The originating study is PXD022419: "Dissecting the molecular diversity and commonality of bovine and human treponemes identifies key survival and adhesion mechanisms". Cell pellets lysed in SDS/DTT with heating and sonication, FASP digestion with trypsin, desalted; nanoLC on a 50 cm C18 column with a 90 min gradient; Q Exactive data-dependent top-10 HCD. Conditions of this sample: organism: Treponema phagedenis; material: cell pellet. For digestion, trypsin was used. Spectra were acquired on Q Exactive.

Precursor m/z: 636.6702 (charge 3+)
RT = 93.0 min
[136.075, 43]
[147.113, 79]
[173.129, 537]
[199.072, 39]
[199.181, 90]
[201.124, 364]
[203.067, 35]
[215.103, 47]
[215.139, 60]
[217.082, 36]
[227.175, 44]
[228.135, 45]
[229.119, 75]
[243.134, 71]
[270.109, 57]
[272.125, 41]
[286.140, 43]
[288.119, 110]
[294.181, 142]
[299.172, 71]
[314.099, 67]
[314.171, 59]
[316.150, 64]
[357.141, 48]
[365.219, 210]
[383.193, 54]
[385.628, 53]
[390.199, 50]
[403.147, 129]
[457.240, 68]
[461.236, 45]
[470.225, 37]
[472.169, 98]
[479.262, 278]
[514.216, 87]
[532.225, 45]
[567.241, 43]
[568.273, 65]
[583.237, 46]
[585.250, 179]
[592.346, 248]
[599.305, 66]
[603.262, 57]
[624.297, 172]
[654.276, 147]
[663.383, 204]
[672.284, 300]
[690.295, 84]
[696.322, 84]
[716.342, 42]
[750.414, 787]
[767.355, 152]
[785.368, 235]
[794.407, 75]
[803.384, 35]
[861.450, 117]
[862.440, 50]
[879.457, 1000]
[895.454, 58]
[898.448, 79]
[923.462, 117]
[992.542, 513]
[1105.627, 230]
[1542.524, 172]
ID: TVDSEASILIESALNAFK
Posterior probability: 0.99
Calculated monoisotopic mass: 1906.9888 Da
Mass error: -0.0 ppm
Bonds covered: 15 of 17
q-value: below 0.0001
Neutral mass: 1906.989 Da
Fragment annotation:
[136.075, 43] [?]
[147.113, 79] [y1]
[173.129, 537] [a2]
[199.072, 39] [int(SE-H2O)]
[199.181, 90] [int(IL-CO)]
[201.124, 364] [b2]
[203.067, 35] [int(DS)]
[215.103, 47] [int(VD)]
[215.139, 60] [int(IE-CO)]
[217.082, 36] [int(SE)]
[227.175, 44] [int(IL)]
[228.135, 45] [int(LN)]
[229.119, 75] [?]
[243.134, 71] [int(IE)]
[270.109, 57] [int(SEA-H2O)]
[272.125, 41] [?]
[286.140, 43] [?]
[288.119, 110] [int(SEA)]
[294.181, 142] [y2]
[299.172, 71] [int(ALN)]
[314.099, 67] [?]
[314.171, 59] [?]
[316.150, 64] [b3]
[357.141, 48] [?]
[365.219, 210] [y3]
[383.193, 54] [?]
[385.628, 53] [?]
[390.199, 50] [?]
[403.147, 129] [int(DSEA)]
[457.240, 68] [?]
[461.236, 45] [?]
[470.225, 37] [?]
[472.169, 98] [?]
[479.262, 278] [y4]
[514.216, 87] [b5-H2O]
[532.225, 45] [b5]
[567.241, 43] [?]
[568.273, 65] [?]
[583.237, 46] [?]
[585.250, 179] [b6-H2O]
[592.346, 248] [y5]
[599.305, 66] [?]
[603.262, 57] [b6]
[624.297, 172] [?]
[654.276, 147] [?]
[663.383, 204] [y6]
[672.284, 300] [b7-H2O]
[690.295, 84] [b7]
[696.322, 84] [?]
[716.342, 42] [?]
[750.414, 787] [y7]
[767.355, 152] [?]
[785.368, 235] [b8-H2O]
[794.407, 75] [?]
[803.384, 35] [b8]
[861.450, 117] [y8-H2O]
[862.440, 50] [?]
[879.457, 1000] [y8]
[895.454, 58] [?]
[898.448, 79] [b9-H2O]
[923.462, 117] [?]
[992.542, 513] [y9]
[1105.627, 230] [y10]
[1542.524, 172] [?]